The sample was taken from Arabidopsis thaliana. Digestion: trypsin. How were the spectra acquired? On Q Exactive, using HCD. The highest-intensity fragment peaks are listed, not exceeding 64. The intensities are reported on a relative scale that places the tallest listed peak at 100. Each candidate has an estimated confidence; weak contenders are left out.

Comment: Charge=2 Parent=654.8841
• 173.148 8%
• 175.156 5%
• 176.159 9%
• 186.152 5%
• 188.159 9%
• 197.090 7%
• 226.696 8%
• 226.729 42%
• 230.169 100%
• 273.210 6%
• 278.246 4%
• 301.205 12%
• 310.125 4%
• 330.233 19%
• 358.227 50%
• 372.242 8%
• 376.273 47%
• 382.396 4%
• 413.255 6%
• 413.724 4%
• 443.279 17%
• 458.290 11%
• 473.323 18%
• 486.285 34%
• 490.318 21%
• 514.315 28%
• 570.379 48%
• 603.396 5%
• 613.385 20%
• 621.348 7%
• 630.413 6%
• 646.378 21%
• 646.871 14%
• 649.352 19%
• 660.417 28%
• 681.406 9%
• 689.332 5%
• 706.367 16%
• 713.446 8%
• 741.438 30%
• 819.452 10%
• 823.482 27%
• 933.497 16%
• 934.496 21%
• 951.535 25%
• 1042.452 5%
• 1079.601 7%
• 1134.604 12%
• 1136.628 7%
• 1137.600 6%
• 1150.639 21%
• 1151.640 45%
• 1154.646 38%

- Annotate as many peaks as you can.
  [(376.273, "y1 +K(+229.16)"), (490.318, "y2 +N"), (603.396, "y3 +L"), (660.417, "y4 +G"), (823.482, "y5 +Y"), (951.535, "y6 +Q"), (358.227, "b1 +(+229.16)-Q"), (486.285, "b2 +Q"), (649.352, "b3 +Y"), (706.367, "b4 +G"), (819.452, "b5 +L"), (933.497, "b6 +N"), (689.332, "b4-NH3"), (330.233, "a1"), (458.290, "a2"), (621.348, "a3"), (646.378, "precursor-NH3++"), (230.169, "intact tag"), (646.871, "precursor-NH3++ isotope")]

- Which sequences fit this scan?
  (+229.16)-QQYGLNK(+229.16)
Reliability: 99%

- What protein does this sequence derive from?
  DUF3700 domain-containing protein (At5g43830, A0A178U6D3), residues 92 to 98; the same sequence is also encoded elsewhere (other genes: 1).